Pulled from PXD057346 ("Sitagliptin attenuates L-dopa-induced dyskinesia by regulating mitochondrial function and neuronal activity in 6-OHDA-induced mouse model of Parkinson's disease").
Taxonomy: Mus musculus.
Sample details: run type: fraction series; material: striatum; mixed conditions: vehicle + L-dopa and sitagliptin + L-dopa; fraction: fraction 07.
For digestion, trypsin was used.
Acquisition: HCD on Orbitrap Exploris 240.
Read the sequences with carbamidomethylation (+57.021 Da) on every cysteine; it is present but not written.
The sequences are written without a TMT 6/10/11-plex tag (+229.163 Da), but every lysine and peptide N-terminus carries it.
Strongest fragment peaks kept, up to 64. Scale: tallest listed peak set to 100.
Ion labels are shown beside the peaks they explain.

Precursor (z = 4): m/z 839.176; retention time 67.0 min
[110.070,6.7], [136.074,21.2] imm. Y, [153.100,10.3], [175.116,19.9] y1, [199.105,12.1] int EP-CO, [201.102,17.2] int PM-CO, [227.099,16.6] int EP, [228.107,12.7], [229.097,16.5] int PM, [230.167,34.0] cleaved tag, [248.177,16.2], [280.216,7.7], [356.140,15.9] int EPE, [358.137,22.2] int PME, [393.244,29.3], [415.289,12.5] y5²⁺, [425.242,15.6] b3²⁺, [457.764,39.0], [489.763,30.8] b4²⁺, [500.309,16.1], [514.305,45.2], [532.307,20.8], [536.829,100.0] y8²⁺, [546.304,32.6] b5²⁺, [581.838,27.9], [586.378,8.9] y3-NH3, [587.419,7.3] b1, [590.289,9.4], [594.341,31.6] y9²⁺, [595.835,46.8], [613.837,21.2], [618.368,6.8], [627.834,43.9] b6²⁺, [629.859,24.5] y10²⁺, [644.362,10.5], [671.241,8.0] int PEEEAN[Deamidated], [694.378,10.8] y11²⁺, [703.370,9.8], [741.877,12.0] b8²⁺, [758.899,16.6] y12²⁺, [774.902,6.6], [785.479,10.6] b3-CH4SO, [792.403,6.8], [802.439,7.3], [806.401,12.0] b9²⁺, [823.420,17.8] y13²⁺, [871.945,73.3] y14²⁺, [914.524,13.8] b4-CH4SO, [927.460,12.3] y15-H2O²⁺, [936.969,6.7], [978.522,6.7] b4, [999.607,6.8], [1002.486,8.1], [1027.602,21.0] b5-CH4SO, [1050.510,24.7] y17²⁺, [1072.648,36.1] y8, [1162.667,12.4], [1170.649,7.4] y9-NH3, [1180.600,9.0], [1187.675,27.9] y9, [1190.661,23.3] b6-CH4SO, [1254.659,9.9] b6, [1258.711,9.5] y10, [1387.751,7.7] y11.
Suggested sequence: KM[Oxidation]DELYPMEPEEEAN[Deamidated]GGEILAKR
Estimated confidence: almost certain
Molecular formula: C137[13C]12H240N31[15N]3O48S2; Explained intensity: 68%; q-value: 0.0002; From protein: Proenkephalin-A (Penk, P22005); Taxon: Mus musculus; Measured neutral mass: 3352.675 Da